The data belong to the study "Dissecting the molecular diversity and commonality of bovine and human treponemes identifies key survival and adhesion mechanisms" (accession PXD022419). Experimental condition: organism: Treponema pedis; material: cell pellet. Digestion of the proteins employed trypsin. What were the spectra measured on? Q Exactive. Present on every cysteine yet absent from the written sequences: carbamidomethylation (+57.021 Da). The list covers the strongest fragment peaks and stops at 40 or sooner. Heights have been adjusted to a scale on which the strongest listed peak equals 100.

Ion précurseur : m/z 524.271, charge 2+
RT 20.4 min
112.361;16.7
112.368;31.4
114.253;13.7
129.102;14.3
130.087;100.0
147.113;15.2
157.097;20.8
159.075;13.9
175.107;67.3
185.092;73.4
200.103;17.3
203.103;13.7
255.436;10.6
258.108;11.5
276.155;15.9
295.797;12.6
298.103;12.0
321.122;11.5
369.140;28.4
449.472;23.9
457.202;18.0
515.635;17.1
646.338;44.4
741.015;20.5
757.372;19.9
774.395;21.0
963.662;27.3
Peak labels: y1 147.113; y2 276.155; y6 646.338; y7 774.395; b2 203.103; y1-H2O 129.102; y1-NH3 130.087; y7-NH3 757.372; b2-H2O 185.092; a2 175.107; AQ internal 200.103; ADA internal 258.108
Best match: TTAQADALEK (99%)
Molecular formula: C43H74N12O18
Backbone bonds with an ion: 5 of 9
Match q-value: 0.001
From protein: Adenylate kinase (adk, S6A923)
Observed mass: 1046.527 Da
Order taken from the database: A5-L8